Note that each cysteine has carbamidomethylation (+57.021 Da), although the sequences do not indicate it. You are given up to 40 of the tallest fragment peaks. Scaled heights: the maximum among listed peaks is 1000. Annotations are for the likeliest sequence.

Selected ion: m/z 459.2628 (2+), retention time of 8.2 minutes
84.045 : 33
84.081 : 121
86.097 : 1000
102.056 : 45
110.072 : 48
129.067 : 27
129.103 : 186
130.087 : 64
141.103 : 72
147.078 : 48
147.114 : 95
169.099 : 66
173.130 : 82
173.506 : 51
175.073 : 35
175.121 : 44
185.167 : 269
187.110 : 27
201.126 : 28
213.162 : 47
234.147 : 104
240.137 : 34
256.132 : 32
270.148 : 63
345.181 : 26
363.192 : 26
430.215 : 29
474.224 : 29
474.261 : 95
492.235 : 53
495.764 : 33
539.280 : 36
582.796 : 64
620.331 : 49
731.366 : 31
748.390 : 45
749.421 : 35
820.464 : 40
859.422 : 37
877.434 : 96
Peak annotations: 84.045 (Imm-E-H2O), 84.081 (Imm-K-NH3), 102.056 (Imm-E), 129.103 (y1-H2O), 130.087 (y1-NH3), 141.103 (a2), 147.114 (y1), 169.099 (b2), 474.261 (y4), 749.421 (y6), 820.464 (y7)
Likeliest peptide: PAFKPTEK
P(correct): 80%
Measured neutral mass: 916.511 Da

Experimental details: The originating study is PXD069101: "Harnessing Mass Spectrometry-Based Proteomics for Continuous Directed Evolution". The sample derives from Saccharomyces cerevisiae. Digestion of the proteins employed trypsin. For these spectra the fragmentation method was HCD.